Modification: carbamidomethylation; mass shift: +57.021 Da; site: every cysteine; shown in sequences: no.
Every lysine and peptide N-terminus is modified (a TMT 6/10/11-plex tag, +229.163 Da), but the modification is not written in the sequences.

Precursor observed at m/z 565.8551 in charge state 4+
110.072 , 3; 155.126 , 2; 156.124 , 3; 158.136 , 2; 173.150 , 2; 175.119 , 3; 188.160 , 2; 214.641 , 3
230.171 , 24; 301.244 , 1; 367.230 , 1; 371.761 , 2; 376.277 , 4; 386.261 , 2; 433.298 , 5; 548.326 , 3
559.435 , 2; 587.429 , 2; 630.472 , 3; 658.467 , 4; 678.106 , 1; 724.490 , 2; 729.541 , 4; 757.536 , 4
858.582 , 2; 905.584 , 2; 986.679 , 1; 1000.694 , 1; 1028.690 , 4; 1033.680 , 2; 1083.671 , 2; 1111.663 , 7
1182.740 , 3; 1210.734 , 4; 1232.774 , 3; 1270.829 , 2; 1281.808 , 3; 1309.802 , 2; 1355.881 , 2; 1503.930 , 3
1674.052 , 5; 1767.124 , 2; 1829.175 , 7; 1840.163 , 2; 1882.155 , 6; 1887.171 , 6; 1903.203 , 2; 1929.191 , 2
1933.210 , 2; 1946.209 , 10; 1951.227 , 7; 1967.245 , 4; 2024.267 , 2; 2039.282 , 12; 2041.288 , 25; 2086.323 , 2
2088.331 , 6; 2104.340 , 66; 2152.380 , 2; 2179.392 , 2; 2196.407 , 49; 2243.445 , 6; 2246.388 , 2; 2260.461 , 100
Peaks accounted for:
Imm-H	110.072
whole tag	230.171
b1	367.230
y1	376.277
b2	724.490
y5-CH4SO	986.679
a6	1083.671
b6	1111.663
a7	1182.740
b7	1210.734
y8-CH4SO	1270.829
a8	1281.808
b8	1309.802
Putative peptide: HKTTGQVVAM(+15.99)KK
Estimated confidence: probable
Other contenders: none in contention
Calculated mass: 2259.3908 Da | Precursor error: +0.2 ppm | Bond coverage: 6 of 11 | Protein match: Cyclin-dependent kinase 1 (CDK1, P06493) | Protein's organism: Homo sapiens | Precursor neutral mass: 2259.391 Da | Residues whose order the peaks leave open: T3-Q6, A9-K11

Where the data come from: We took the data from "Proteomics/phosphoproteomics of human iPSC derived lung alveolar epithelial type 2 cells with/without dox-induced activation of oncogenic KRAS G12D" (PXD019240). The material is from Homo sapiens. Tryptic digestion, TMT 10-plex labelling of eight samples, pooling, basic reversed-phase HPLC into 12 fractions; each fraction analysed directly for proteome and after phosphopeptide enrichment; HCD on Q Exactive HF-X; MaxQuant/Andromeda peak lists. Sample conditions: strain: iPSC line with NKX2-1 GFP and SFTPC tdTomato reporters; material: iPSC-derived alveolar epithelial type 2 cells; genotype: doxycycline-inducible KRAS G12D in AAVS1; extract: whole proteome; tmt mix: doxycycline vs vehicle. Proteins were cut into peptides with trypsin. Tandem mass spectra were obtained on Q Exactive HF-X. Note that fragments of known charge are reported as if singly charged.